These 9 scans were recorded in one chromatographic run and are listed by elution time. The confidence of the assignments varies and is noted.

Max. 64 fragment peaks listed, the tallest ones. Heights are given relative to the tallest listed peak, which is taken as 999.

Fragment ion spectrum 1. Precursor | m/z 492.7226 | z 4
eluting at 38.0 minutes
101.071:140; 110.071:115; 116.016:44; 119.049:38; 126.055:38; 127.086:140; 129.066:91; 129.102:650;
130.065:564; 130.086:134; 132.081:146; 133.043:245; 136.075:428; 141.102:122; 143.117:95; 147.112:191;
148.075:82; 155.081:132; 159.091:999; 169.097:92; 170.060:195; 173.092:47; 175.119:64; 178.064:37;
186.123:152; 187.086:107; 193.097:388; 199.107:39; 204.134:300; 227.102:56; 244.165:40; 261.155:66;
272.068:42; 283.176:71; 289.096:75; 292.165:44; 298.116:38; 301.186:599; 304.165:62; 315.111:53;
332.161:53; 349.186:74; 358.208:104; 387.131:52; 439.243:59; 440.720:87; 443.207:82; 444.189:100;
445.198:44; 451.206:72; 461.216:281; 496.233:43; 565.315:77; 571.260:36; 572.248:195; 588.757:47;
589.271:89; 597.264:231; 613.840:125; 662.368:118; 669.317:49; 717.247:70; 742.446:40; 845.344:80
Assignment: [Carbamidomethyl]-YKKPEC[Carbamidomethyl]QSDWQC[Carbamidomethyl]PGK - toss-up, 50% or YK[Carbamidomethyl]KPEC[Carbamidomethyl]QSDWQC[Carbamidomethyl]PGK - long shot, 5% or YKKPE[Carbamidomethyl]C[Carbamidomethyl]QSDWQC[Carbamidomethyl]PGK - long shot, 5% or YKK[Carbamidomethyl]PEC[Carbamidomethyl]QSDWQC[Carbamidomethyl]PGK - long shot, 5%
The site of the modification is ambiguous.
Fragment assignments (best match): 147.112 y1; 204.134 y2; 301.186 y3; 461.216 y4; 589.271 y5; 349.186 b2; 496.233 b7 2+; 597.264 b9 2+; 129.102 y1-H2O; 130.086 y1-NH3; 186.123 y2-H2O; 283.176 y3-H2O; 443.207 y4-H2O; 444.189 y4-NH3; 572.248 y5-NH3; 332.161 b2-NH3; 588.757 b9-NH3 2+; 193.097 a1; 127.086 internal PG-CO; 155.081 internal PG; 199.107 internal PE-CO; 227.102 internal PE; 289.096 internal C[Carbamidomethyl]Q; 315.111 internal C[Carbamidomethyl]PG; 387.131 internal PEC[Carbamidomethyl]; 717.247 internal PEC[Carbamidomethyl]QSD; 101.071 imm. Q; 133.043 imm. C(cam); 136.075 imm. Y; 159.091 imm. W

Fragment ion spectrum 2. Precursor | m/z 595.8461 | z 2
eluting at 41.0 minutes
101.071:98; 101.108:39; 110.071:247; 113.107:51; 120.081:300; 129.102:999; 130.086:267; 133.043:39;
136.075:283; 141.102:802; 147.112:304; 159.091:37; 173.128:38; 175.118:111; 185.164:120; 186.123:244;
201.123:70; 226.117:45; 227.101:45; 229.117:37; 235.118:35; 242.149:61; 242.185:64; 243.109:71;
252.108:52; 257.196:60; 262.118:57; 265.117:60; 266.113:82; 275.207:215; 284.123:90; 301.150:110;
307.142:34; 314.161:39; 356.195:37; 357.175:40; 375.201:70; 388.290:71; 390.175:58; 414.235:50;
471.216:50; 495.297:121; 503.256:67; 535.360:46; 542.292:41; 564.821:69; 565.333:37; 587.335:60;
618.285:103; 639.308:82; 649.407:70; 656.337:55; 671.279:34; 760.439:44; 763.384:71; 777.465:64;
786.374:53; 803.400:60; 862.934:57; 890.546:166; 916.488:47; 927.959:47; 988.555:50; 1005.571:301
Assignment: [Carbamidomethyl]-KDLQNFLKK - toss-up, 50% or K[Carbamidomethyl]DLQNFLKK - long shot, 25%
The site of the modification is ambiguous.
Fragment assignments (best match): 147.112 y1; 275.207 y2; 388.290 y3; 535.360 y4; 649.407 y5; 777.465 y6; 890.546 y7; 1005.571 y8; 186.123 b1; 301.150 b2; 414.235 b3; 542.292 b4; 656.337 b5; 803.400 b6; 916.488 b7; 129.102 y1-H2O; 130.086 y1-NH3; 257.196 y2-H2O; 760.439 y6-NH3; 988.555 y8-NH3; 284.123 b2-NH3; 639.308 b5-NH3; 786.374 b6-NH3; 587.335 parent-NH3 2+; 356.195 internal LQN; 357.175 internal DLQ; 375.201 internal NFL; 390.175 internal QNF; 471.216 internal DLQN; 101.071 imm. Q; 101.108 imm. K; 120.081 imm. F

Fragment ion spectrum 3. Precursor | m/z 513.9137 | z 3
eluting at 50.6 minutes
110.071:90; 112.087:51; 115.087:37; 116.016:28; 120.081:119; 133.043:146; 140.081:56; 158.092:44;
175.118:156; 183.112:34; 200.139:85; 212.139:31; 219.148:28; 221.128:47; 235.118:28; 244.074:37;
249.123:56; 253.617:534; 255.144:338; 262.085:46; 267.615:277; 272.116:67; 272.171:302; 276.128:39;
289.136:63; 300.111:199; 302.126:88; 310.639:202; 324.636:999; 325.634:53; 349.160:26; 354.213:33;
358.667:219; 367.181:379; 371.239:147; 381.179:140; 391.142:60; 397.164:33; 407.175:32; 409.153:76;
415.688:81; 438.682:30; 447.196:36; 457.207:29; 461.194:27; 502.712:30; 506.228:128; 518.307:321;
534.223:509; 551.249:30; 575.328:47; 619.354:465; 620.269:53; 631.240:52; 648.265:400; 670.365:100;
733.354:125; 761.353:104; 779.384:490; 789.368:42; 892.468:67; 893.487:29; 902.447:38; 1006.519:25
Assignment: none found

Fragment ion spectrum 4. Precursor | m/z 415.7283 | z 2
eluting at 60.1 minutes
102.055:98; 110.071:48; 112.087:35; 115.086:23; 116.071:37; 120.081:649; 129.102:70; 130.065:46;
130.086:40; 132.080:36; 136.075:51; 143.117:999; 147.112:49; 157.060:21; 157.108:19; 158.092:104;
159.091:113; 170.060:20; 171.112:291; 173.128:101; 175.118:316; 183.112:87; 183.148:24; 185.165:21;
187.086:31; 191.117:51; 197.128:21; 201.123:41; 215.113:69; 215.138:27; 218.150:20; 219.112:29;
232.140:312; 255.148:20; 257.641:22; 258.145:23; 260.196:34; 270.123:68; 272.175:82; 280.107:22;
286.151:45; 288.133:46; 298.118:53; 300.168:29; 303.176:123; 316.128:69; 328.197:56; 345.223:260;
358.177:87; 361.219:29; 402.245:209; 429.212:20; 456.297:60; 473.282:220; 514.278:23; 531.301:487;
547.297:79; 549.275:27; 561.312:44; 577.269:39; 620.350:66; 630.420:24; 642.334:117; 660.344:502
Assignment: GLEWLGR - very likely, 85%
Cleavages seen: 5 of 6
Fragment assignments: 175.118 y1; 232.140 y2; 345.223 y3; 531.301 y4; 660.344 y5; 171.112 b2; 157.108 y1-H2O; 158.092 y1-NH3; 215.113 y2-NH3; 328.197 y3-NH3; 514.278 y4-NH3; 257.641 y4-NH3 2+; 642.334 y5-H2O; 143.117 a2; 272.175 internal WL-CO; 288.133 internal EW-CO; 298.118 internal EW-H2O; 300.168 internal WL; 316.128 internal EW; 429.212 internal LEW; 102.055 imm. E; 112.087 imm. R-NH3; 159.091 imm. W

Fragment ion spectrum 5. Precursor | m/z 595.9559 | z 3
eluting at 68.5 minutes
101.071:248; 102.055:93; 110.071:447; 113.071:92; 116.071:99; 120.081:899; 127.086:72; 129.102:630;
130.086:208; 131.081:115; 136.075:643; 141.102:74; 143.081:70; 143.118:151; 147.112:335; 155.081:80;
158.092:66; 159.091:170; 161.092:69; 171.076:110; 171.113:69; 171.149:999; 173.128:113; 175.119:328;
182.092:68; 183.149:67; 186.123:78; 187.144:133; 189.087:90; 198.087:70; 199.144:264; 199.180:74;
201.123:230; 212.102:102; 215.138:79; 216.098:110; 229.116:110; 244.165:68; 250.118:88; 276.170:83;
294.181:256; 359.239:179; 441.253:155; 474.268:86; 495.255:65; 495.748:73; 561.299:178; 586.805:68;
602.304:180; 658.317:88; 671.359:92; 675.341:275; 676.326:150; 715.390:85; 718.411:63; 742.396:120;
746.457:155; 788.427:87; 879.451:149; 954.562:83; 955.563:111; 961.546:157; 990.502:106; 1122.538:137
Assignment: VVSTNYN[Deamidated]QHAMVFFK - very likely, 90% or VVSTNYNQ[Deamidated]HAMVFFK - long shot, 5%
The site of the modification is ambiguous.
Cleavages seen: 8 of 14
Fragment assignments (best match): 147.112 y1; 294.181 y2; 441.253 y3; 671.359 y5; 742.396 y6; 879.451 y7; 1122.538 y9; 199.144 b2; 129.102 y1-H2O; 130.086 y1-NH3; 276.170 y2-H2O; 495.748 y8-NH3 2+; 171.149 a2; 161.092 internal ST-CO; 171.076 internal ST-H2O; 189.087 internal ST; 198.087 internal TN-H2O; 216.098 internal TN; 101.071 imm. Q; 110.071 imm. H; 120.081 imm. F; 136.075 imm. Y

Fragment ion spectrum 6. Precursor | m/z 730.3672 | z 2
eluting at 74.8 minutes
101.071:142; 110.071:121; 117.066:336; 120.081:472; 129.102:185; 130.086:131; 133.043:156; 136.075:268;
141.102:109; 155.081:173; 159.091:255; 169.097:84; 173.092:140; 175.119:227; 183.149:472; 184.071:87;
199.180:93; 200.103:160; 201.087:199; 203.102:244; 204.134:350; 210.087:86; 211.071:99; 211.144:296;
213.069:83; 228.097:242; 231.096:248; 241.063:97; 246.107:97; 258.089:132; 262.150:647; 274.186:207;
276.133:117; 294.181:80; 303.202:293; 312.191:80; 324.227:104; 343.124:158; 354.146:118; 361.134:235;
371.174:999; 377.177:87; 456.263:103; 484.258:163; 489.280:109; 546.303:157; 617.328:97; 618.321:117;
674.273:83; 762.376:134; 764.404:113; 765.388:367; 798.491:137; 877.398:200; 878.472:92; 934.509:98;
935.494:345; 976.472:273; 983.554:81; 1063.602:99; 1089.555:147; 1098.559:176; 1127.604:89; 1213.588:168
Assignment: unknown

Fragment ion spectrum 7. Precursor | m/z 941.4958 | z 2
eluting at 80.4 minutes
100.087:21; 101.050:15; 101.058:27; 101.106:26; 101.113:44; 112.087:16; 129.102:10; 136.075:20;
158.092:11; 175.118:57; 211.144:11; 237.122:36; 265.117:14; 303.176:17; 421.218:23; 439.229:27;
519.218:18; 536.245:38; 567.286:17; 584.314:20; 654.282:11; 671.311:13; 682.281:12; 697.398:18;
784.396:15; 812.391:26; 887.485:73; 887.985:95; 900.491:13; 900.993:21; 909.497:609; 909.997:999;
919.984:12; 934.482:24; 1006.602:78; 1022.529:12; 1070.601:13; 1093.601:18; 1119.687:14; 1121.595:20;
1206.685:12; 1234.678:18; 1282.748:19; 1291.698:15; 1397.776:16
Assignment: TYRDYLPLVLGPTAM[Oxidation]R - very likely, 85%
Cleavages seen: 9 of 15
Fragment assignments: 175.118 y1; 1070.601 y10; 265.117 b2; 421.218 b3; 536.245 b4; 812.391 b6; 1022.529 b8; 1121.595 b9; 1234.678 b10; 1291.698 b11; 158.092 y1-NH3; 584.314 y6-CH4SO; 697.398 y7-CH4SO; 1006.602 y10-CH4SO; 1119.687 y11-CH4SO; 1282.748 y12-CH4SO; 1397.776 y13-CH4SO; 519.218 b4-NH3; 682.281 b5-NH3; 237.122 a2; 784.396 a6; 1093.601 a9; 1206.685 a10; 909.497 parent-CH4SO 2+; 112.087 imm. R-NH3; 136.075 imm. Y; 909.997 parent-CH4SO 2+ iso1

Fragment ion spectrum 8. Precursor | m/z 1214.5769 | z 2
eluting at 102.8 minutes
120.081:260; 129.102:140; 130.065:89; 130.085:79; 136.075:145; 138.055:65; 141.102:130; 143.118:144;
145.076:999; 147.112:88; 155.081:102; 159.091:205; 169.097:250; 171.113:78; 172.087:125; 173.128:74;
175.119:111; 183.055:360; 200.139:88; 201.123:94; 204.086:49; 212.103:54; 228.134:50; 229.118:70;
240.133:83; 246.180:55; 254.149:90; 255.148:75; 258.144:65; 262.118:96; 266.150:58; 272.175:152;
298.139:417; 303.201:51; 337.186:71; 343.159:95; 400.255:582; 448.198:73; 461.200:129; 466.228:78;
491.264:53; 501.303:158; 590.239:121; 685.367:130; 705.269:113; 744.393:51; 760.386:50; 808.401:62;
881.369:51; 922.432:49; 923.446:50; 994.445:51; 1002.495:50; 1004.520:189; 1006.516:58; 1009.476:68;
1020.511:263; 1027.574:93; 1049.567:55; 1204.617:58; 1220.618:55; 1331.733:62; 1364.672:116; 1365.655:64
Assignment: WLPAEYEDGFSLPYGW[Oxidation]TPGVK - long shot, 35%
Fragment assignments: 147.112 y1; 246.180 y2; 303.201 y3; 400.255 y4; 501.303 y5; 760.386 y7; 923.446 y8; 1020.511 y9; 1220.618 y11; 129.102 y1-H2O; 130.085 y1-NH3; 685.367 y6-H2O; 1002.495 y9-H2O; 272.175 a2; 254.149 internal PGV; 298.139 internal PAE; 461.200 internal PAEY; 590.239 internal PAEYE; 705.269 internal PAEYED; 120.081 imm. F; 136.075 imm. Y; 159.091 imm. W

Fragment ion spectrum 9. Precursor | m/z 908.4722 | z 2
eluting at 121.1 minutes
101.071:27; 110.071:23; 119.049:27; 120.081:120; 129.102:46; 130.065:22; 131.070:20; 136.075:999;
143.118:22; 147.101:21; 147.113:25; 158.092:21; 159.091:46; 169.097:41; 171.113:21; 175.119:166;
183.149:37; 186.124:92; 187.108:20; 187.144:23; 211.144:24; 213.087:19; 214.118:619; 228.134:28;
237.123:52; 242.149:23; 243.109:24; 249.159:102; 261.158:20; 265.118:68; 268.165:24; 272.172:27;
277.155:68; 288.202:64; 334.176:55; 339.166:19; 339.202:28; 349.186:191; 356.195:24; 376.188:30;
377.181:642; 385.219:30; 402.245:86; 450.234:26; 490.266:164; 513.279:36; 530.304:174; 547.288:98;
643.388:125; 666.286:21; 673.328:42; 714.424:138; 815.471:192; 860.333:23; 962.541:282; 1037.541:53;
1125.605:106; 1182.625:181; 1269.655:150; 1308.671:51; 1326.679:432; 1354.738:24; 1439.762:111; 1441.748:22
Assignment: [Carbamyl]-VSFLGAQLPPEVAAM[Oxidation]AR - long shot, 35%
Fragment assignments: 175.119 y1; 1269.655 y12; 1326.679 y13; 1439.762 y14; 377.181 b3; 490.266 b4; 547.288 b5; 1182.625 b11; 158.092 y1-NH3; 1308.671 y13-H2O; 349.186 a3; 242.149 internal LGA; 339.202 internal QLP; 101.071 imm. Q; 120.081 imm. F

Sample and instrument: The study covers Mycobacterium tuberculosis and Homo sapiens. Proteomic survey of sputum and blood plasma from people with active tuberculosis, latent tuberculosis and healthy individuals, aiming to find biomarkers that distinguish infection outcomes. Experimental condition: extract: FASP tryptic digest. Proteolysis: trypsin. The spectra come from Q Exactive, and fragmentation was by HCD.